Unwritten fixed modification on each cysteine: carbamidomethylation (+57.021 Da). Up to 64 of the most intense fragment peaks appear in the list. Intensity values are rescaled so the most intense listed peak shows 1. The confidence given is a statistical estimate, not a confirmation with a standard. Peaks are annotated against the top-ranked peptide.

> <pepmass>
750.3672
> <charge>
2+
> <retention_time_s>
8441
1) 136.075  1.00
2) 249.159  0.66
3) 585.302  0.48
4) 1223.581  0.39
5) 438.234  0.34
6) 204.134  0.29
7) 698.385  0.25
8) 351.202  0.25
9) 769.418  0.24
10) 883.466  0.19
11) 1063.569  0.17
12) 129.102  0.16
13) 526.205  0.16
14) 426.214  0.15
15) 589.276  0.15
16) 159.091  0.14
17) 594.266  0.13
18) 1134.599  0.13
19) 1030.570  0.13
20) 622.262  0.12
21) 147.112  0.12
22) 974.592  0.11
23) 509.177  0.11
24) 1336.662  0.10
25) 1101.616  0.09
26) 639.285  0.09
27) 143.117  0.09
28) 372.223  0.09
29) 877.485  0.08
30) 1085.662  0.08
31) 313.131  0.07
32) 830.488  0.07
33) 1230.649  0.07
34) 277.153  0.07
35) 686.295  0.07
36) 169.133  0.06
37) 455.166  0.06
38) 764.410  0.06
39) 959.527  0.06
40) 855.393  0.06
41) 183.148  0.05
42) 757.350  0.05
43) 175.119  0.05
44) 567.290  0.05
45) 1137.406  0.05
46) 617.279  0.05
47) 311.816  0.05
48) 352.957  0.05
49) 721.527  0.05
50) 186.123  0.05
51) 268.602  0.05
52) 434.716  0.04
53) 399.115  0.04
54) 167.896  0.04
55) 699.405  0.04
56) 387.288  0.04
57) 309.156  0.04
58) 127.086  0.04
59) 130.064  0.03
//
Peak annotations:
y1-H2O	129.102
imm Y	136.075
y1	147.112
imm W	159.091
y2-H2O	186.123
y2	204.134
a2	249.159
b2	277.153
y3	351.202
y4	438.234
D(-18.01)GWN internal	455.166
y5-H2O	567.290
y5	585.302
y6	698.385
y7	769.418
y8	883.466
y11	1223.581
y12	1336.662
Candidates: {"YLD(-18.01)GWNAIFSFGK": 0.85, "anything else": 0.15}
PTMs: dehydration on D3; Chemical formula: C74H98N16O18; Monoisotopic mass: 1498.7245 Da; Precursor error: -3.1 ppm; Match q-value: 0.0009; Taxon: Homo sapiens; Neutral mass: 1498.720 Da

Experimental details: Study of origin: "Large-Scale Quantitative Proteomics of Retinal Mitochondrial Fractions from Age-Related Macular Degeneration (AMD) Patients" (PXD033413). Species: Homo sapiens. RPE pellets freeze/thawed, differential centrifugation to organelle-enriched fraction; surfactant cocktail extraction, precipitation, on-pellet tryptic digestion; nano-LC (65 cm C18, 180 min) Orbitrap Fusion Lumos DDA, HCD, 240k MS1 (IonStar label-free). Conditions of this sample: material: retinal pigment epithelium, organelle-enriched fraction; clinical group: early AMD (Minnesota Grading System stage 2). For digestion, trypsin was used. Instrument for these spectra: Orbitrap Fusion Lumos.